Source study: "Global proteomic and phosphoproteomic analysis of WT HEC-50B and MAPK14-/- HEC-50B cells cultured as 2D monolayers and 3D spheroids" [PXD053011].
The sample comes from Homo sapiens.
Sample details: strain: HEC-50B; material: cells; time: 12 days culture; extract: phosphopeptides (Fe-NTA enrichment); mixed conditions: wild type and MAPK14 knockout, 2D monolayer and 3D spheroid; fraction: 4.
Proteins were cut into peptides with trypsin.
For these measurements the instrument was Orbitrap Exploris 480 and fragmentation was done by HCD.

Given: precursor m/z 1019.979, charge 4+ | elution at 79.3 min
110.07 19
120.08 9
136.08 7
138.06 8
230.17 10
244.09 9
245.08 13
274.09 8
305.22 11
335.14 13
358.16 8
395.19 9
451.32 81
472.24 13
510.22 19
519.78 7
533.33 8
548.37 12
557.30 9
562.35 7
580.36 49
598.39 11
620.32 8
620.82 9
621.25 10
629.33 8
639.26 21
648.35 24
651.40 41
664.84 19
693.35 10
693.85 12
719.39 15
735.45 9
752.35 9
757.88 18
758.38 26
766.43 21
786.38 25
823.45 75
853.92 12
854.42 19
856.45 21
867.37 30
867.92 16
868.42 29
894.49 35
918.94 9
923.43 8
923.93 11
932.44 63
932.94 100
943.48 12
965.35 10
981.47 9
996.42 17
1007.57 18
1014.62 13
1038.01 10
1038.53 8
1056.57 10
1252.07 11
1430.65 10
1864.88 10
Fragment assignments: 451.32 (y(1) +K(+304.21)), 580.36 (y(2) +E), 651.40 (y(3) +A), 766.43 (y(4) +D), 823.45 (y(5) +G), 894.49 (y(6) +A), 1007.57 (y(7) +L), 533.33 (b(2) +(+304.21)-LD), 648.35 (b(3) +D), 719.39 (b(4) +A), 856.45 (b(5) +H), 943.48 (b(6) +S), 472.24 (b(6)++), 1056.57 (b(7) +L), 557.30 (b(8)++ +G), 629.33 (b(10)++ +SG), 664.84 (b(11)++ +A), 693.35 (b(12)++ +G), 757.88 (b(13)++ +E), 786.38 (b(14)++ +G), 867.92 (b(15)++ +Y), 932.44 (b(16)++ +E), 562.35 (y(2)-H2O), 1430.65 (y(24)-NH3++), 519.78 (b(7)-H2O++), 620.32 (b(10)-H2O++), 923.43 (b(16)-H2O++), 244.09 (internal-GEG), 245.08 (internal-DE), 358.16 (internal-DEL), 110.07 (Imm-H), 136.08 (Imm-Y), 305.22 (cleaved tag), 620.82 (b(10)-H2O++ isotope), 693.85 (b(12)++ isotope), 758.38 (b(13)++ isotope), 868.42 (b(15)++ isotope), 923.93 (b(16)-H2O++ isotope), 932.94 (b(16)++ isotope)
First choice: (+304.21)-LDDAHSLGSGAGEGYEPIS(+79.97)DDELDEILAGDAEK(+304.21), near certain
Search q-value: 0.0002 | Organism: Homo sapiens | Measured neutral mass: 4075.887 Da